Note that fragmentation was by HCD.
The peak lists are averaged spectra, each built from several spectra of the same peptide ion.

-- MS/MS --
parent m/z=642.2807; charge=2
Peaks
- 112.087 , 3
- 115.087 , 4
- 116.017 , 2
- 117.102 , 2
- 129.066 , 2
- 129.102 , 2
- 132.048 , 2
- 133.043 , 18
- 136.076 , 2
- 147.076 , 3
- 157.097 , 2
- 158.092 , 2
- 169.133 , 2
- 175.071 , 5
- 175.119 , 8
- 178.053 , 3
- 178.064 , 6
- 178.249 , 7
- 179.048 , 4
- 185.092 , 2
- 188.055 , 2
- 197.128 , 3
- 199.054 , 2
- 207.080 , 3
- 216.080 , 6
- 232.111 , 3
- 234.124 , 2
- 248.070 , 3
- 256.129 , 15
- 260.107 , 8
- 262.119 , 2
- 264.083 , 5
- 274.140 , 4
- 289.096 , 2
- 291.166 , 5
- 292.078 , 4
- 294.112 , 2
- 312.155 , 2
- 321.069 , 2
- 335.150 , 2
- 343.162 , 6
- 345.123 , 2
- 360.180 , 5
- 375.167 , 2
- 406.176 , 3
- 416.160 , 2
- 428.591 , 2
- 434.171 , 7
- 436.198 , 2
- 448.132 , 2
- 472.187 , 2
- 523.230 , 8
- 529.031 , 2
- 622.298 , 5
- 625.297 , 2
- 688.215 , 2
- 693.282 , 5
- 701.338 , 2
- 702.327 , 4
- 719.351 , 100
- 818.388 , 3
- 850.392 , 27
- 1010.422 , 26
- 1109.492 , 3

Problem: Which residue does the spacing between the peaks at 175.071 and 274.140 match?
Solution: The two peaks differ by 99.069; this matches valine (V), residue mass 99.068.

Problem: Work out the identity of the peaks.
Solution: y6 (719.351) | y7 (850.392) | y8 (1010.422) | immonium C(cam) (133.043) | b3-H2O (256.129) | y4 (523.230) | y1 (175.119) | internal VC[+57.0215] (260.107) | b4 (434.171) | y6^2+ (360.180) | internal C[+57.0215]M-CO (264.083) | b2 (175.071) | y5 (622.298) | internal C[+57.0215]M (292.078) | y6-NH3 (702.327) | b3 (274.140) | internal VC[+57.0215]-CO (232.111) | a2 (147.076) | immonium R-NH3 (112.087) | a4 (406.176) | internal SC[+57.0215] (248.070) | internal PV (197.128) | y9 (1109.492) | b4-H2O (416.160) | y3 (436.198) | y1-NH3 (158.092) | y6-H2O (701.338) | internal PV-CO (169.133)

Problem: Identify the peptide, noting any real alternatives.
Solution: SSVC[+57.0215]MPVSC[+57.0215]TR - near certain, 99%

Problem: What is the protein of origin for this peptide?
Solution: Keratin-associated protein 12-3 (KRTAP12-3, P60328), residues 32 to 42.

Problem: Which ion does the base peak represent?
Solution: m/z 719.351: y6, the last 6 residues (PVSCTR), charge 1+.

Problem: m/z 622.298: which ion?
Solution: The m/z 622.298 peak is y5, meaning the last 5 residues (VSCTR), charge 1+.

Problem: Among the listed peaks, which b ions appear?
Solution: b2, b3 and b4.